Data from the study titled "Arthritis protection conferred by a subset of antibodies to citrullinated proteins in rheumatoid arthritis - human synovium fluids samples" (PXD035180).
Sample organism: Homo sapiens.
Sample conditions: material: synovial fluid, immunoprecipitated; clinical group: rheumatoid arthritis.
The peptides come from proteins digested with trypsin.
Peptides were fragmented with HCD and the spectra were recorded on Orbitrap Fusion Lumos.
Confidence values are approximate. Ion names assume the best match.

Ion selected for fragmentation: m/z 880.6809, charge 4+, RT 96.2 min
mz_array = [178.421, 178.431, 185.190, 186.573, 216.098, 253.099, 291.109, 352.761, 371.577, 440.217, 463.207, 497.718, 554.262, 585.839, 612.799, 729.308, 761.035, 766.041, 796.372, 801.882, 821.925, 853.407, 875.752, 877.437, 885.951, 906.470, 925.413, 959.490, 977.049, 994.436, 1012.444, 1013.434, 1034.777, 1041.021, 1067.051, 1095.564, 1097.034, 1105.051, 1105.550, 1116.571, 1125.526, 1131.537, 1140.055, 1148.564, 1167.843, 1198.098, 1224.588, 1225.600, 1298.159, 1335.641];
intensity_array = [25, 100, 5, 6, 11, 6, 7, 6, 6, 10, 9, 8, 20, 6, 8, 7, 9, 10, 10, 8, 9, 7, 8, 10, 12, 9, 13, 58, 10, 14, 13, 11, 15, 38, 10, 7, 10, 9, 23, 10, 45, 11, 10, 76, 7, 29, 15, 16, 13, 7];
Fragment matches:
821.925: y14++
885.951: y15++
959.490: y16++
1041.021: y17++
1105.051: y18++
1148.564: y19++
766.041: y19+++
1198.098: y20++
1298.159: y22++
440.217: b4
796.372: b7
925.413: b8
463.207: b8++
1012.444: b9
1125.526: b10
1224.588: b11
612.799: b11++
801.882: b14++
877.437: y15-NH3++
1116.571: y19-CH4SO++
1140.055: y19-NH3++
994.436: b9-H2O
497.718: b9-H2O++
554.262: b10-H2O++
216.098: int. SQ
1105.550: y18++ isotope
1225.600: b11 isotope
Putative IDs: {"(pyro)-QAKEPC(cam)VESLVSQYFQTVTDYGKDLM(ox)EKVK": "90%"}
Modified residues: cyclisation to pyroglutamate on the N-terminus, carbamidomethylation on C6 and oxidation on M26 | Molecular formula: C155H243N37O52S2 | Monoisotopic mass: 3518.6949 Da | Mass error: -0.1 ppm | Intensity explained: 63% | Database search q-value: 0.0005 | Organism: Homo sapiens | Measured neutral mass: 3518.694 Da